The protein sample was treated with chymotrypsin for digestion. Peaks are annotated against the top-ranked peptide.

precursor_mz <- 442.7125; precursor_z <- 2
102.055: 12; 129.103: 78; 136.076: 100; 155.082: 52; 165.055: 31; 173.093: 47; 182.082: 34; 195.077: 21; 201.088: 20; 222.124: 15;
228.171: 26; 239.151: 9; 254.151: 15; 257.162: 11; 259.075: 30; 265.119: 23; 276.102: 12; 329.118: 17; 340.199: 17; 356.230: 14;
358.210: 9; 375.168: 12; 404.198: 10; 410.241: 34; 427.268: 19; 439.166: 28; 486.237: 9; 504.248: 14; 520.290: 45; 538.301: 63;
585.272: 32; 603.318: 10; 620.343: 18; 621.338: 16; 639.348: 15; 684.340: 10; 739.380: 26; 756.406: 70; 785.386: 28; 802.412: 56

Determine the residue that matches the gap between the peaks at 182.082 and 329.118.
For a gap of 147.036, the match is methionine (M) with oxidation, with residue mass 147.035.

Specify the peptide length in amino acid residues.
Length: 7 residues.

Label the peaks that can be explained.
[(102.06, "a1"), (136.08, "imm(Y)"), (173.09, "a2"), (182.08, "y1"), (201.09, "b2"), (265.12, "y2-CH4SO"), (329.12, "y2"), (356.23, "int(VKQ)"), (404.20, "int(KQM[Oxidation])"), (410.24, "b4-H2O"), (427.27, "int(AVKQ)"), (439.17, "y3-H2O"), (538.30, "b5-H2O"), (585.27, "y4"), (620.34, "y5-CH4SO"), (639.35, "b6-CH4SO"), (684.34, "y5")]

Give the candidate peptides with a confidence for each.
{"EAVKQM[Oxidation]Y": "99%"}